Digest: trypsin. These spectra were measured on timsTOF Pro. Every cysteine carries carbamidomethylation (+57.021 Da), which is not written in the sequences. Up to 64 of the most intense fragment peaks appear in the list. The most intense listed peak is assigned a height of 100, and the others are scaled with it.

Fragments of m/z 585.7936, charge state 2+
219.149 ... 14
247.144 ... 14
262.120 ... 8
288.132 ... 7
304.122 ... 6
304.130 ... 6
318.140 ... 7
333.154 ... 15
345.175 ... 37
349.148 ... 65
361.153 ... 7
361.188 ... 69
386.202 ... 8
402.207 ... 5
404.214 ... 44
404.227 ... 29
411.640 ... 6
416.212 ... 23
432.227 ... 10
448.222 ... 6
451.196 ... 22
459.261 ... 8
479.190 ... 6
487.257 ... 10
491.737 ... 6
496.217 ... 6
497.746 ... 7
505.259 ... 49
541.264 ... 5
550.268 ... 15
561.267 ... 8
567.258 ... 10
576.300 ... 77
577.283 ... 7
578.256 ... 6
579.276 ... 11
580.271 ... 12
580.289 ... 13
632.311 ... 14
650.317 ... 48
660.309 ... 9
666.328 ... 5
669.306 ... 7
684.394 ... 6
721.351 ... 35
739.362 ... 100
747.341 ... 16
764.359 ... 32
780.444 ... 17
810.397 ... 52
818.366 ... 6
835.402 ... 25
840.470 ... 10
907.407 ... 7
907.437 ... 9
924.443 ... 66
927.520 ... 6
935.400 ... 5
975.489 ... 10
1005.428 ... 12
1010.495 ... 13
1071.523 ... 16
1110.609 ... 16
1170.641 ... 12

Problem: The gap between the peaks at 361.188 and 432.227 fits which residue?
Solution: The gap comes to 71.039. The residue that fits is alanine (A), residue mass 71.037.

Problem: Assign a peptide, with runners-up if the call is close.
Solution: VFNAYATKDAA
Match confidence: very strong

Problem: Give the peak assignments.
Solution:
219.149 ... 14 [a2]
247.144 ... 14 [b2]
262.120 ... 8 [FN internal]
288.132 ... 7 [?]
304.122 ... 6 [?]
304.130 ... 6 [?]
318.140 ... 7 [?]
333.154 ... 15 [FNA internal]
345.175 ... 37 [TKD internal]
349.148 ... 65 [NAY internal]
361.153 ... 7 [?]
361.188 ... 69 [b3]
386.202 ... 8 [y4-H2O]
402.207 ... 5 [?]
404.214 ... 44 [y4]
404.227 ... 29 [a4]
411.640 ... 6 [?]
416.212 ... 23 [ATKD internal]
432.227 ... 10 [b4]
448.222 ... 6 [?]
451.196 ... 22 [?]
459.261 ... 8 [?]
479.190 ... 6 [?]
487.257 ... 10 [y5-H2O]
491.737 ... 6 [?]
496.217 ... 6 [FNAY internal]
497.746 ... 7 [?]
505.259 ... 49 [y5]
541.264 ... 5 [b10^2]
550.268 ... 15 [?]
561.267 ... 8 [?]
567.258 ... 10 [?]
576.300 ... 77 [y6]
577.283 ... 7 [parent-NH3^2]
578.256 ... 6 [b5-NH3]
579.276 ... 11 [?]
580.271 ... 12 [?]
580.289 ... 13 [?]
632.311 ... 14 [?]
650.317 ... 48 [?]
660.309 ... 9 [?]
666.328 ... 5 [b6]
669.306 ... 7 [?]
684.394 ... 6 [?]
721.351 ... 35 [y7-H2O]
739.362 ... 100 [y7]
747.341 ... 16 [?]
764.359 ... 32 [?]
780.444 ... 17 [?]
810.397 ... 52 [y8]
818.366 ... 6 [?]
835.402 ... 25 [?]
840.470 ... 10 [?]
907.407 ... 7 [y9-NH3]
907.437 ... 9 [?]
924.443 ... 66 [y9]
927.520 ... 6 [?]
935.400 ... 5 [?]
975.489 ... 10 [?]
1005.428 ... 12 [?]
1010.495 ... 13 [b9]
1071.523 ... 16 [y10]
1110.609 ... 16 [?]
1170.641 ... 12 [?]

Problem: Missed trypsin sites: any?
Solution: Yes: after K8 (1 in all).

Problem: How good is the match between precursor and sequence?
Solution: By calculation the m/z is 585.7931, which means an error of +0.8 ppm.